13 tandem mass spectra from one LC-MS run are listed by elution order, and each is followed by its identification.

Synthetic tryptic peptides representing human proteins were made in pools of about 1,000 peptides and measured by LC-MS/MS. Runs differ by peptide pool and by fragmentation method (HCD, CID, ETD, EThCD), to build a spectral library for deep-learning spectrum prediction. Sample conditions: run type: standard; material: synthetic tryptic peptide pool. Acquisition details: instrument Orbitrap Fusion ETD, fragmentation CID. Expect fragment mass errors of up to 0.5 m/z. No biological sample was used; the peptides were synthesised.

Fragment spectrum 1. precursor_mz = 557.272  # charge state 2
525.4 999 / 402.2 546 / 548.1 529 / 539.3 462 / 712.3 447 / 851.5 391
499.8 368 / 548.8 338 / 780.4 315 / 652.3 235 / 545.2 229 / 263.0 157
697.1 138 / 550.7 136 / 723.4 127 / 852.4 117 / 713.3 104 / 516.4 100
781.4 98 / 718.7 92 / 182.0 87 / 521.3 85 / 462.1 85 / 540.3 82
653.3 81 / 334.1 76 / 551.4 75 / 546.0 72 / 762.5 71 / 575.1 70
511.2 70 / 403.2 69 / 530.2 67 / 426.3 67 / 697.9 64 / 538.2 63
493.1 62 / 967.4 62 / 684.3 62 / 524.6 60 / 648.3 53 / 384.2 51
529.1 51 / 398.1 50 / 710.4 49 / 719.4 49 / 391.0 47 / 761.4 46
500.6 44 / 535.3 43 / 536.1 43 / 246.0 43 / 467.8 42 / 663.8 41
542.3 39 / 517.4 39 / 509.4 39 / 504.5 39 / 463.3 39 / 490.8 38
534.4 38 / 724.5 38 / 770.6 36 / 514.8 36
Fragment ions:
y4: 402.2
y5: 539.3
y6: 652.3
y7: 723.4
y8: 780.4
y9: 851.5
y9 2+: 426.3
y10 2+: 499.8
b2: 263.0
b3: 334.1
b4: 391.0
b5: 462.1
b7: 712.3
b10: 967.4
y4-H2O: 384.2
y5-H2O: 521.3
y8-H2O: 762.5
a7: 684.3
precursor-H2O 2+: 548.1
y4 M+1: 403.2
y5 M+1: 540.3
y6 M+1: 653.3
b7 M+1: 713.3
y7 M+1: 724.5
y8 M+1: 781.4
y9 M+1: 852.4
Potential peptides: {"DM(ox)AGALHPSAK": "99%"}

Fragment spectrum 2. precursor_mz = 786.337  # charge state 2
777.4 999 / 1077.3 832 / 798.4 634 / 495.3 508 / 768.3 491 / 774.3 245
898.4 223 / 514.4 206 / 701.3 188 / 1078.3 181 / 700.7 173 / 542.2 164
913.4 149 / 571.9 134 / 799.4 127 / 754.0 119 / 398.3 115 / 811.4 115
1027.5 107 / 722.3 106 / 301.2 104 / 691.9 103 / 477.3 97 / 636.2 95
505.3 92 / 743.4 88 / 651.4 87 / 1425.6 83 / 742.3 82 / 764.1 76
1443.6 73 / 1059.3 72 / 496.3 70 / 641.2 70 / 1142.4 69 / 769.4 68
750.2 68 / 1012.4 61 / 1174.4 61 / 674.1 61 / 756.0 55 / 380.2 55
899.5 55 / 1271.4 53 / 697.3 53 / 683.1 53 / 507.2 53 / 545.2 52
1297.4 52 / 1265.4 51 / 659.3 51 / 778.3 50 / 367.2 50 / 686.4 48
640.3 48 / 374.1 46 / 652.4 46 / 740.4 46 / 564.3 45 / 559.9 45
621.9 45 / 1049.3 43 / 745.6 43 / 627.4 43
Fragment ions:
y5: 507.2
y7: 701.3
y8: 798.4
y9: 913.4
y10: 1012.4
y11 2+: 564.3
y12 2+: 621.9
y13 2+: 686.4
b6: 659.3
b7: 774.3
b14: 1425.6
y6-NH3: 627.4
b5-H2O: 542.2
b6-H2O: 641.2
precursor-H2O 2+: 777.4
y8 M+1: 799.4
Potential peptides: {"EAEDDVDPGHSSSVK": "90%"}

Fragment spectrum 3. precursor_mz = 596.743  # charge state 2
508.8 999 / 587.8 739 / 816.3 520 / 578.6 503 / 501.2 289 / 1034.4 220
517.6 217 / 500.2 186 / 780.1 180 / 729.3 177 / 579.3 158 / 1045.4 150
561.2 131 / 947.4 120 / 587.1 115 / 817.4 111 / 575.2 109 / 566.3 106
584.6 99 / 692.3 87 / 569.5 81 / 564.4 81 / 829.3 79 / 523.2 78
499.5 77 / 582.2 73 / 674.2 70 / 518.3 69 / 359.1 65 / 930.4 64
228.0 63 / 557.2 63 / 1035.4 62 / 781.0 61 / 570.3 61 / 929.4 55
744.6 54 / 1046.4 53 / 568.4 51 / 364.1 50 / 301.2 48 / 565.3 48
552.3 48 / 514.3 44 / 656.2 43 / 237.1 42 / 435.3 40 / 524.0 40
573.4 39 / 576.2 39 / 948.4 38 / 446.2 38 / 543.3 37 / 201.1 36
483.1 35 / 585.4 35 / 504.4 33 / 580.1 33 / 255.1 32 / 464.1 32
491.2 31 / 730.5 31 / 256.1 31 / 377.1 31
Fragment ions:
y3: 364.1
y4: 501.2
y6: 729.3
y7: 816.3
y8: 947.4
y9: 1034.4
y9 2+: 517.6
y10 2+: 561.2
b4: 377.1
b5: 464.1
b7: 692.3
b8: 829.3
b9: 930.4
b10: 1045.4
y4-H2O: 483.1
y5-H2O: 582.2
y8-H2O: 929.4
y9-H2O 2+: 508.8
b3-H2O: 228.0
b4-H2O: 359.1
b5-H2O: 446.2
b6-H2O: 575.2
b7-H2O: 674.2
precursor-H2O 2+: 587.8
b6-H2O M+1: 576.2
y6 M+1: 730.5
y7 M+1: 817.4
y8 M+1: 948.4
y9 M+1: 1035.4
b10 M+1: 1046.4
Potential peptides: {"ASSMSEVHTDE": "99%"}

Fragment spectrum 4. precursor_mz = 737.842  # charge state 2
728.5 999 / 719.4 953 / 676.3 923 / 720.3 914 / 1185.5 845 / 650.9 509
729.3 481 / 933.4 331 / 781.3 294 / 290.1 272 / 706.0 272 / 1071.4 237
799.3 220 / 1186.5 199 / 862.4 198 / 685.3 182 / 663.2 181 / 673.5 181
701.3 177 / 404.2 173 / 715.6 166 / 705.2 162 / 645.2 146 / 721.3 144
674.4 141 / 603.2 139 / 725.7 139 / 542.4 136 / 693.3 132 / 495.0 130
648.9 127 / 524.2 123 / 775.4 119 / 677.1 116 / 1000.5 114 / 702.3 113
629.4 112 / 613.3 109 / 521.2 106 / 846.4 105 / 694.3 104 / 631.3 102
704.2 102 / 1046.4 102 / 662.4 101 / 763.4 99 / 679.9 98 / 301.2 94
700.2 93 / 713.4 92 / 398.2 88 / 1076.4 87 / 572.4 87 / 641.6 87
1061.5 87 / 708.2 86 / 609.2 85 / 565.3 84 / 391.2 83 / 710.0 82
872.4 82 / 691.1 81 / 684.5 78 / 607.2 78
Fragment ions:
y3: 290.1
y4: 404.2
y6: 603.2
y8: 846.4
y9: 933.4
y10: 1046.4
b7: 629.4
b9: 872.4
b10: 1000.5
b11: 1071.4
b12: 1185.5
b6-H2O: 524.2
precursor-H2O 2+: 728.5
Potential peptides: {"AAQGTLSDQQANPSS": "99%"}

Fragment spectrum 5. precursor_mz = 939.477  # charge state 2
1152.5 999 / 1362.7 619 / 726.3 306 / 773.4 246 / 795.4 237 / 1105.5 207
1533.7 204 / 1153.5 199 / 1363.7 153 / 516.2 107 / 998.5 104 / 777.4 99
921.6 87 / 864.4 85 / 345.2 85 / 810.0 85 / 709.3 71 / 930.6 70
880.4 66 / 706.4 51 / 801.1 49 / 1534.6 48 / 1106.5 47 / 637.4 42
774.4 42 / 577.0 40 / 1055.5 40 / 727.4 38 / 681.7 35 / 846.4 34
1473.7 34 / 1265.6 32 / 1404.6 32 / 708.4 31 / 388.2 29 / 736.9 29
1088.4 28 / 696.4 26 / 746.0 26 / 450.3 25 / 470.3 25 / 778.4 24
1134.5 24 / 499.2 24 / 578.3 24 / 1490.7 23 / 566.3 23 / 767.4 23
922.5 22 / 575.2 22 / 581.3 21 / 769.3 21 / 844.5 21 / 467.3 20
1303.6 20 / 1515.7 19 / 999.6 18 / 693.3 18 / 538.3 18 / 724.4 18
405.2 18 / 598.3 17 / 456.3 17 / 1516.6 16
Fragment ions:
y3: 345.2
y5: 575.2
y7: 773.4
y8: 844.5
y10: 998.5
y11: 1055.5
y12: 1152.5
y12 2+: 577.0
y13: 1265.6
y14: 1362.7
y14 2+: 681.7
y15: 1490.7
y15 2+: 746.0
y16 2+: 810.0
b3: 388.2
b4: 516.2
b6: 726.3
b8: 880.4
b11: 1105.5
b13: 1303.6
b14: 1404.6
b15: 1533.7
y12-H2O: 1134.5
y15-NH3: 1473.7
b4-NH3: 499.2
b6-H2O: 708.4
b6-NH3: 709.3
b11-NH3: 1088.4
b15-H2O: 1515.7
a7: 795.4
precursor-H2O 2+: 930.6
b6 M+1: 727.4
y7 M+1: 774.4
y10 M+1: 999.6
b11 M+1: 1106.5
y12 M+1: 1153.5
y14 M+1: 1363.7
b15 M+1: 1534.6
Potential peptides: {"MQQQPLPGPGAPTTEPTK": "99%"}

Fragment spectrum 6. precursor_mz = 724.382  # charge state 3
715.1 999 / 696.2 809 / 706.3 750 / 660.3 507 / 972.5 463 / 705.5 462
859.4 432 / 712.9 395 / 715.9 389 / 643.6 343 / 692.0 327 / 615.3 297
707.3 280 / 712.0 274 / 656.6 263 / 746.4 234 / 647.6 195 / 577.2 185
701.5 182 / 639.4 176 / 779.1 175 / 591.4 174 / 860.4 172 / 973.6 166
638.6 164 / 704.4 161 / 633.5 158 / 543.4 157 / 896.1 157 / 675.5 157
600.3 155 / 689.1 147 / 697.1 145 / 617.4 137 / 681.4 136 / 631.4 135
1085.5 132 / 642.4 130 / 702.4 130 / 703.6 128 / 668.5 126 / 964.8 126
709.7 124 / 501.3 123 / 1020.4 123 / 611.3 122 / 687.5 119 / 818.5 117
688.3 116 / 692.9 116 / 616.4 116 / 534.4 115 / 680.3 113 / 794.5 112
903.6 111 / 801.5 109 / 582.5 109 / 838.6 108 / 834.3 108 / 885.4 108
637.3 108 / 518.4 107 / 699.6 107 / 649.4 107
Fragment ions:
y5: 501.3
y6: 615.3
y7: 746.4
y8: 859.4
y9: 972.5
y12 2+: 689.1
y15 2+: 838.6
y16 2+: 896.1
y17 2+: 964.8
y17 3+: 643.6
b7: 794.5
b11 2+: 656.6
b12 2+: 712.9
b9 2+ or y10 2+: 543.4
b9 or y10: 1085.5
y6 M+1: 616.4
y8 M+1: 860.4
y9 M+1: 973.6
Potential peptides: {"ELHDNGQKYLIIMNPGISK isolated at M+1": "85%"}

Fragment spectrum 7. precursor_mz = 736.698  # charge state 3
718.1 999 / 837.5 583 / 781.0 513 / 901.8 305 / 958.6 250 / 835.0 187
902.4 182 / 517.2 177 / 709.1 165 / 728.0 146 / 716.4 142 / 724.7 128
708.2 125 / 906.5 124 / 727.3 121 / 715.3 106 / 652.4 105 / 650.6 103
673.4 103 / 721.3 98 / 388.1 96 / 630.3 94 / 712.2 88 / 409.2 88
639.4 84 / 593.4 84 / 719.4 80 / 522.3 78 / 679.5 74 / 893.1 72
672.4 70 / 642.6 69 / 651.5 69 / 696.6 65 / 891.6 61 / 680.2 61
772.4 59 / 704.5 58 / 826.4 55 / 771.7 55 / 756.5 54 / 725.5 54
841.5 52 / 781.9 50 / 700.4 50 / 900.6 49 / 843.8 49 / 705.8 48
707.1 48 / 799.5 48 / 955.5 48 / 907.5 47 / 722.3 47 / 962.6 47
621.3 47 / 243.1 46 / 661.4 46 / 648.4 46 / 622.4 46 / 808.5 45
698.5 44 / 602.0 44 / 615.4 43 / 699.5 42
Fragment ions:
y3: 409.2
y4: 522.3
y5: 593.4
y6: 721.3
y8: 906.5
y12 2+: 716.4
y13 2+: 781.0
y14 2+: 837.5
y15 2+: 901.8
b5: 648.4
b13 2+: 808.5
b14 2+: 843.8
b15 2+: 900.6
b3-H2O: 388.1
b4-H2O: 517.2
b5-H2O: 630.3
b14-H2O 2+: 835.0
y6 M+1: 722.3
y8 M+1: 907.5
Potential peptides: {"YLEEIEQHLM(ox)GQQALFSR": "99%"}

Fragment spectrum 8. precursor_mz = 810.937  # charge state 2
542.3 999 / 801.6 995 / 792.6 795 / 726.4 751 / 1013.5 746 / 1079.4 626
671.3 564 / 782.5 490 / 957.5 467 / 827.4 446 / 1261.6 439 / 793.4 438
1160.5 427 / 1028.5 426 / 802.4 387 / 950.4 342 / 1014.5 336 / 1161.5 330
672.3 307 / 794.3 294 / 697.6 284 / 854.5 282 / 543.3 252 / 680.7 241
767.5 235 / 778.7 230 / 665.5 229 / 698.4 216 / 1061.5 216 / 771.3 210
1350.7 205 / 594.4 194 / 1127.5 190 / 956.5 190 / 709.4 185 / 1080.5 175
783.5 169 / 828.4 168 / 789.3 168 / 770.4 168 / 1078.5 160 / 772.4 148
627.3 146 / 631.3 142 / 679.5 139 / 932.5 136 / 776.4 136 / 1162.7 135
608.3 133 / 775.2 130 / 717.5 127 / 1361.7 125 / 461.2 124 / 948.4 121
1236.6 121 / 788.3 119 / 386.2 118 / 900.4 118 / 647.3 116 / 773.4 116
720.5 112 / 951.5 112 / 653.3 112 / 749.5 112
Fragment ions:
y5: 542.3
y6: 671.3
y7: 770.4
y8: 827.4
y9: 956.5
y10: 1013.5
y11: 1160.5
y12: 1261.6
y12 2+: 631.3
b4: 461.2
b5: 608.3
b6: 665.5
b9: 950.4
b10: 1079.4
b13: 1361.7
y6-H2O: 653.3
b6-H2O: 647.3
b7-H2O: 776.4
b9-H2O: 932.5
b10-H2O: 1061.5
precursor-H2O 2+: 801.6
y5 M+1: 543.3
y6 M+1: 672.3
y8 M+1: 828.4
b9 M+1: 951.5
y10 M+1: 1014.5
b10 M+1: 1080.5
y11 M+1: 1161.5
Potential peptides: {"FLVTFGEGVEPANLK": "99%"}

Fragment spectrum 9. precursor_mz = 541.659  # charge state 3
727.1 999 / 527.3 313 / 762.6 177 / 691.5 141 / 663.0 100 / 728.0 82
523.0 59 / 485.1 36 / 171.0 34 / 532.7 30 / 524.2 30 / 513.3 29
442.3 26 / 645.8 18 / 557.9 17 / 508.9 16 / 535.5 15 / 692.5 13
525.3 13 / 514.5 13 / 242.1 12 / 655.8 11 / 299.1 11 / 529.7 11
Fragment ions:
y12 2+: 663.0
y13 2+: 691.5
y14 2+: 727.1
y14 3+: 485.1
b2: 171.0
Potential peptides: {"AVAGPLGVTHFLILSK": "90%"}

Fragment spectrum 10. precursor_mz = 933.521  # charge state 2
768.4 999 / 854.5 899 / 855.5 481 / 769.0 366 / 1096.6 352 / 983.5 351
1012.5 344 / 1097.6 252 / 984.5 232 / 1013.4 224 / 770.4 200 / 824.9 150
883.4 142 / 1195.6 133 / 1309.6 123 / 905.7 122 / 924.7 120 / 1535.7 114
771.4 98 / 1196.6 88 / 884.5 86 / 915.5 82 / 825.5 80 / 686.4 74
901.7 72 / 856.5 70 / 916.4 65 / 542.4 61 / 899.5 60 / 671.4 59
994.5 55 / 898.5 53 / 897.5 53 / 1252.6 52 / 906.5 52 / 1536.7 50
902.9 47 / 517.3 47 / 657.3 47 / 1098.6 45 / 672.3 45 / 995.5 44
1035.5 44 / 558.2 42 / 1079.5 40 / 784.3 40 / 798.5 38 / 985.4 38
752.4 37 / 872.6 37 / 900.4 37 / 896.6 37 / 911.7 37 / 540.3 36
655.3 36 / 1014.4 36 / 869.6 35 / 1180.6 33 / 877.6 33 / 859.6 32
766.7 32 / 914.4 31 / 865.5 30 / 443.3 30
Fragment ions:
y6: 686.4
y8: 854.5
y9: 983.5
y10: 1096.6
y11: 1195.6
b4: 443.3
b5: 558.2
b6: 671.4
b7: 770.4
b8: 883.4
b9: 1012.5
b11: 1180.6
y10-NH3: 1079.5
b7-H2O: 752.4
b8-H2O: 865.5
b9-H2O: 994.5
precursor-H2O 2+: 924.7
b7 M+1: 771.4
y8 M+1: 855.5
b8 M+1: 884.5
y9 M+1: 984.5
b9-H2O M+1: 995.5
b9 M+1: 1013.4
y10 M+1: 1097.6
y11 M+1: 1196.6
Potential peptides: {"LDDVDLVLEPAPTSILR": "90%"}

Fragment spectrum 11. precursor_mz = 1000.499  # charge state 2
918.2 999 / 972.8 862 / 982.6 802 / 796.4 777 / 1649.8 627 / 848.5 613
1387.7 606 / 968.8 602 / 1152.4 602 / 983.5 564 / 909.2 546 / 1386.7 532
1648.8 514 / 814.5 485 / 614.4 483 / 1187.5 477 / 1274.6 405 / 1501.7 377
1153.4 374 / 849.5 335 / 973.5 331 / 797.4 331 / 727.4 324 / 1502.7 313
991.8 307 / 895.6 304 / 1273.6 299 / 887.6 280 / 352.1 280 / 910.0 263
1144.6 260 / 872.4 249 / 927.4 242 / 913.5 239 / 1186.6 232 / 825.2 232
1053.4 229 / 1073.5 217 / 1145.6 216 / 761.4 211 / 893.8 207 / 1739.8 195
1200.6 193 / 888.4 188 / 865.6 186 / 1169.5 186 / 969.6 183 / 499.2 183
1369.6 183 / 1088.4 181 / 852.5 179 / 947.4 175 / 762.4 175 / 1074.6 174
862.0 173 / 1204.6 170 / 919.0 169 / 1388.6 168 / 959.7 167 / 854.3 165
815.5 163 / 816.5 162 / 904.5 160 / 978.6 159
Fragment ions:
y2: 352.1
y3: 499.2
y4: 614.4
y5: 727.4
y7: 927.4
y9: 1152.4
y15 2+: 887.6
b7: 761.4
b8: 848.5
b10: 1073.5
b11: 1144.6
b12: 1273.6
b13: 1386.7
b14: 1501.7
b15: 1648.8
b16 2+: 918.2
precursor-H2O 2+: 991.8
b8 M+1: 849.5
b10 M+1: 1074.6
b11 M+1: 1145.6
y9 M+1: 1153.4
b14 M+1: 1502.7
b15 M+1: 1649.8
Potential peptides: {"LLNGLHLSPQAELDFWM(ox)": "99%"}

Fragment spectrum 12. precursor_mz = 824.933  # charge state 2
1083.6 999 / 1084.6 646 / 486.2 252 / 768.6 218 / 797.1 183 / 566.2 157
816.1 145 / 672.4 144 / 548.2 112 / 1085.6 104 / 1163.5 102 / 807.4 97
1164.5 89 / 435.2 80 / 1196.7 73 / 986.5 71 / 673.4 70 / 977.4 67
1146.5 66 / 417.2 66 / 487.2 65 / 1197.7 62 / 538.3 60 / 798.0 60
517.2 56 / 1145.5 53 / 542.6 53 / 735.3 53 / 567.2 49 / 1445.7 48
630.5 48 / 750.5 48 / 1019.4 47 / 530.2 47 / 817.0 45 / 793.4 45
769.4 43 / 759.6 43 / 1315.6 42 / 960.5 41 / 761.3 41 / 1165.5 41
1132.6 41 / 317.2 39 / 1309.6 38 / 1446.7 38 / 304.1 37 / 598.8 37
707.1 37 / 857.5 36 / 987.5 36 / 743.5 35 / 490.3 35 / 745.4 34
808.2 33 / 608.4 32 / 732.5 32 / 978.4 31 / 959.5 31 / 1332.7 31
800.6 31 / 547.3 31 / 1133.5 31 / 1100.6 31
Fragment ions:
y3: 317.2
y5: 517.2
y6: 630.5
y7: 743.5
y12: 1309.6
y14 2+: 768.6
b9: 1019.4
b10: 1132.6
b12: 1332.7
b13: 1445.7
precursor-H2O 2+: 816.1
b10 M+1: 1133.5
b13 M+1: 1446.7
Potential peptides: {"LPEGGC(cam)YELLTVIGK": "90%"}

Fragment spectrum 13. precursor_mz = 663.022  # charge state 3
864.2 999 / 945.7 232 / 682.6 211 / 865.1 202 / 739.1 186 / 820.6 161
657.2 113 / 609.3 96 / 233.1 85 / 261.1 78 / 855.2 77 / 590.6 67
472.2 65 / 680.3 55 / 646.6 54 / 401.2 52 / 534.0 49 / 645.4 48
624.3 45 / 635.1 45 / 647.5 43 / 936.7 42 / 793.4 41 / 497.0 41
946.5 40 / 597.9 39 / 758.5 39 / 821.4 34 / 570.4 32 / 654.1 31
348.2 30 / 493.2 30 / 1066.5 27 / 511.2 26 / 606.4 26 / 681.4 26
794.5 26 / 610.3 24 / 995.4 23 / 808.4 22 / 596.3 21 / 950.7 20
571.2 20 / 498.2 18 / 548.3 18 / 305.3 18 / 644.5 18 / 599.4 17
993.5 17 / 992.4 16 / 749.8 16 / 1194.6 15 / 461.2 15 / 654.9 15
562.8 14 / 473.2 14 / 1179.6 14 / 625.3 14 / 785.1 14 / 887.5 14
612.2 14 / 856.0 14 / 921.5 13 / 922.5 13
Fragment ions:
y3: 401.2
y4: 472.2
y5: 609.3
y6: 680.3
y7: 793.4
y9: 995.4
y10: 1066.5
y10 2+: 534.0
y11: 1179.6
y11 2+: 590.6
y13 2+: 682.6
y14 2+: 739.1
y15 2+: 820.6
y16 2+: 864.2
y17 2+: 945.7
b2: 261.1
b3: 348.2
b4: 511.2
b5: 624.3
b7: 808.4
b9 2+: 497.0
b11 2+: 597.9
b14 2+: 758.5
b12-H2O 2+: 645.4
a2: 233.1
precursor-H2O 3+: 657.2
y4 M+1: 473.2
y5 M+1: 610.3
b5 M+1: 625.3
y6 M+1: 681.4
y7 M+1: 794.5
Potential peptides: {"PYSYIALIAMAIAHAPER": "99%"}